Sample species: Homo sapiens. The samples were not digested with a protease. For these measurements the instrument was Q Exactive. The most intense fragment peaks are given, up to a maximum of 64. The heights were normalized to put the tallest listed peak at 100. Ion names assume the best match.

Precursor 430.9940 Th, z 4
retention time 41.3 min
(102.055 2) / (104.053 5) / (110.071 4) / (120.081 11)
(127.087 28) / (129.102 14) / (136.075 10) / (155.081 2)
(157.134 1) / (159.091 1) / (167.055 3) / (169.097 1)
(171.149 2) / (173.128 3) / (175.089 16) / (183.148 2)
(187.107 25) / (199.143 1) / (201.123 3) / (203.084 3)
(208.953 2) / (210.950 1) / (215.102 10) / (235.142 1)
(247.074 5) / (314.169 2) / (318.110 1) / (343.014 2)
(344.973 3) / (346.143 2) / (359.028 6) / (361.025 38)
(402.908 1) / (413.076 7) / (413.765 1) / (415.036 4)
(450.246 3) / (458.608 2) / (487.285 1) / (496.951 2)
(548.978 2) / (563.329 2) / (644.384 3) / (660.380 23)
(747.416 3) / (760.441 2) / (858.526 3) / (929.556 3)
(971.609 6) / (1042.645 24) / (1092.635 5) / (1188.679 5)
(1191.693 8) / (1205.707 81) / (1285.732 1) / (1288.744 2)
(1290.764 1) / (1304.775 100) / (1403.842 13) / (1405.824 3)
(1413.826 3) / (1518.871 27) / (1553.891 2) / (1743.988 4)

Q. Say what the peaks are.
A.
y7 858.526
y8 971.609
y9 1042.645
y10 1205.707
y11 1304.775
y12 1403.842
y13 1518.871
b2 203.084
b3 318.110
y10-NH3 1188.679
y11-NH3^2 644.384
a2 175.089
VV-CO internal 171.149
DV-CO internal 187.107
VV internal 199.143
DV internal 215.102
MD internal 247.074
DVV internal 314.169
MDV internal 346.143
imm(M) 104.053
imm(Y) 136.075

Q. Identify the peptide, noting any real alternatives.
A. AMDVVYALKRQGRTL
Match probability: 99%

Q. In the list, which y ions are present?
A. y7, y8, y9, y10, y11, y12 and y13.

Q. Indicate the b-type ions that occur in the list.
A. b2 and b3.